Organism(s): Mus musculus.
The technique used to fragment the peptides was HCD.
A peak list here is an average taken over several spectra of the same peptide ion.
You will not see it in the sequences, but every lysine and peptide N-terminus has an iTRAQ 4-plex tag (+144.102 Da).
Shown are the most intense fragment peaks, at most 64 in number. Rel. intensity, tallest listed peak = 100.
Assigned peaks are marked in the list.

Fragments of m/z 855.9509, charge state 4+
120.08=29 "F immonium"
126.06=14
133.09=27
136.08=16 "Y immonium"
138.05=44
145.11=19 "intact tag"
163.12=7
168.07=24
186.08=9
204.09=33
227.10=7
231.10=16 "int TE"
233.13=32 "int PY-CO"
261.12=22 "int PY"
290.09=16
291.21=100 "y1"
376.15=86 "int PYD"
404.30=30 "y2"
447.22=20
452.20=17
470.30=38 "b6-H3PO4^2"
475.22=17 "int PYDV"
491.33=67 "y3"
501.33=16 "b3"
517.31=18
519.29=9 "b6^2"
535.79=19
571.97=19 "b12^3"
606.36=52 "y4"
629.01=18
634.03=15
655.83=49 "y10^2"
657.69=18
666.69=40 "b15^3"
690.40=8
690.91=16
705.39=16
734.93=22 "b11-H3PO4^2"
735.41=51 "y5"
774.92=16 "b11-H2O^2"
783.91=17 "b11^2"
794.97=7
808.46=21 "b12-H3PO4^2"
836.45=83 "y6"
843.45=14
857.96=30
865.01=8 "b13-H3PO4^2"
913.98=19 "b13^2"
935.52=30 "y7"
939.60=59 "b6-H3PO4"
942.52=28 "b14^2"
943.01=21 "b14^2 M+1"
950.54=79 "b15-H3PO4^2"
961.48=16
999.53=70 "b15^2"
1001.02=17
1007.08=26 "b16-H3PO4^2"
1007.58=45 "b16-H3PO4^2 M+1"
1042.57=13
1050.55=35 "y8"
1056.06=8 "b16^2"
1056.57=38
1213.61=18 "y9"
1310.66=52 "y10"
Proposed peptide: SRLPKS(+79.97)PPYTAFLGNLPYDVTEDSIK (confident)
Mods: phosphorylation on S6
Explained intensity: 74%
Protein: Eukaryotic translation initiation factor 4B (Eif4b, Q8BGD9)
Residues: 88-113
Protein's organism: Mus musculus
Order not fixed by the main ion series: S1-L3, P4-S6, P7-A11